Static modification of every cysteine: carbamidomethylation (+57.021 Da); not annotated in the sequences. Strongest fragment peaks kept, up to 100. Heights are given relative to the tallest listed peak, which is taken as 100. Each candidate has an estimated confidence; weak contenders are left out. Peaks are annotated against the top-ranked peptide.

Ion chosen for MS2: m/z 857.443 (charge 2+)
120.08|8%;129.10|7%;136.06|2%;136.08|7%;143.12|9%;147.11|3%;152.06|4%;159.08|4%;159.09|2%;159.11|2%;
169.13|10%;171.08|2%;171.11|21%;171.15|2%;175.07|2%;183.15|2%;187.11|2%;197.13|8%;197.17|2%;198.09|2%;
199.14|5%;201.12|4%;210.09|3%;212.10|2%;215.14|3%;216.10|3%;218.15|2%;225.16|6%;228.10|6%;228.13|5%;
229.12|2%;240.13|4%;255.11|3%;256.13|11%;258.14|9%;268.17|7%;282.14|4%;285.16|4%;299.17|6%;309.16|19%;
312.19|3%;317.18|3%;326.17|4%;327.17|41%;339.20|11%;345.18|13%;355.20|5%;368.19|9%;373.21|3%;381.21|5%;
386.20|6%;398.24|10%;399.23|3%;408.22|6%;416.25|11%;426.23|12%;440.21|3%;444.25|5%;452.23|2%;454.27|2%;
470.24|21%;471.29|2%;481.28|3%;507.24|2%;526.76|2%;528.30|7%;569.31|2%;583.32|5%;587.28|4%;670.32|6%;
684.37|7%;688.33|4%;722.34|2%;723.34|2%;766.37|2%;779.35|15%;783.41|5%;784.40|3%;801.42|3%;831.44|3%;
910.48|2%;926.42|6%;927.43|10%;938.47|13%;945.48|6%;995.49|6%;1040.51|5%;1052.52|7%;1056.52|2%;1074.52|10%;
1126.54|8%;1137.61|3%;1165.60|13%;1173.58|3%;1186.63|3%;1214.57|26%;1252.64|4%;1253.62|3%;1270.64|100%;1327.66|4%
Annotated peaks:
y5 470.24
y6 +I 583.32
y7 +T 684.37
y8 +F 831.44
y9 +N 945.48
y10 +E 1074.52
y11 +V 1173.58
y12 +P 1270.64
b2 +VA 171.11
b3 +S 258.14
b4 +S 345.18
b5 +V 444.25
y2-H2O 201.12
y5-H2O 452.23
y10-H2O 1056.52
y12-H2O 1252.64
y12-NH3 1253.62
b3-H2O 240.13
b4-H2O 327.17
b5-H2O 426.23
a2 143.12
a4 317.18
a5 416.25
int AS 159.08
int SV-CO 159.11
int VP-CO 169.13
int SS 175.07
int SV 187.11
int VP 197.13
int TI 215.14
int GGL 228.13
int VE 229.12
int PVE 326.17
int PVEN 440.21
int PVENF 587.28
int PVENFT 688.33
Imm-F 120.08
What it could be:
- VASSVPVENFTIHGGLS: 0.99
Formula: C76H120N20O25; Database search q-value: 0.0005

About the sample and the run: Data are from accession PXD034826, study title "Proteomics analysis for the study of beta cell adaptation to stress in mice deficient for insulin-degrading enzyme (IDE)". The sample comes from Mus musculus. Sample details: strain: NOD; material: pancreatic islets. enzyme=trypsin. These spectra were measured on timsTOF. Peaks come from MaxQuant's processed lists, in which most multiply charged fragments are given as 1+.